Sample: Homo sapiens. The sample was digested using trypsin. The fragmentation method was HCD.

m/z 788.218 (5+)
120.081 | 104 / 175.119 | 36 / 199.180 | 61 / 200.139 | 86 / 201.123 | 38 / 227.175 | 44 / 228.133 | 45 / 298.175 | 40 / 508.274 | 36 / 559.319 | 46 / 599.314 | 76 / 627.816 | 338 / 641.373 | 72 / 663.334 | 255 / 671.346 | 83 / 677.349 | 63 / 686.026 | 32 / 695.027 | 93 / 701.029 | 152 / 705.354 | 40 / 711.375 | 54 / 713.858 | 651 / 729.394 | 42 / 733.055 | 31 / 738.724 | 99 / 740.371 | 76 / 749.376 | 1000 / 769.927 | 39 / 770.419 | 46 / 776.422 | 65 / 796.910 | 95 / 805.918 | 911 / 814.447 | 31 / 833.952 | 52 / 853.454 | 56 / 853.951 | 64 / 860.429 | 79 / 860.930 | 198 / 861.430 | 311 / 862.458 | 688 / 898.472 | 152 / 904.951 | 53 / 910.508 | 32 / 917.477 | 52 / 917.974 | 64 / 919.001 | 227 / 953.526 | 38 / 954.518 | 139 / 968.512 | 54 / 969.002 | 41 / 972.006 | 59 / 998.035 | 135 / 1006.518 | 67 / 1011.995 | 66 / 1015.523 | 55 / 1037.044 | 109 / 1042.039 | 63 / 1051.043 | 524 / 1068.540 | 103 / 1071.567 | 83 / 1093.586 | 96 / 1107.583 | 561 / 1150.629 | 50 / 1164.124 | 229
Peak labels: 175.119 y1, 627.816 y10 2+, 663.334 y11 2+, 713.858 y12 2+, 749.376 y13 2+, 805.918 y14 2+, 862.458 y15 2+, 919.001 y16 2+, 954.518 y17 2+, 998.035 y18 2+, 1071.567 y19 2+, 641.373 b11 2+, 769.927 b13 2+, 833.952 b14 2+, 898.472 b15 2+, 972.006 b16 2+, 1015.523 b17 2+, 677.349 b17 3+, 1051.043 b18 2+, 701.029 b18 3+, 1107.583 b19 2+, 738.724 b19 3+, 1164.124 b20 2+, 776.422 b20 3+, 740.371 y13-H2O 2+, 796.910 y14-H2O 2+, 853.454 y15-H2O 2+, 853.951 y15-NH3 2+, 1006.518 b17-H2O 2+, 1042.039 b18-H2O 2+, 199.180 II-CO internal, 200.139 NL-CO internal, 227.175 II internal, 228.133 NL internal, 120.081 immonium F
Putative peptide: GNLNTRLRKLDEQQEFSAIILATAGLQRMGWHNR
Assignment confidence: highly likely
Alternatives: n/a
Matched intensity: 78% | Cleavages seen: 14 of 33 | Protein: Porphobilinogen deaminase (HMBS, P08397) | Precursor neutral mass: 3936.054 Da | Residues whose order the peaks leave open: G1-D11, E12-Q13, G25-N33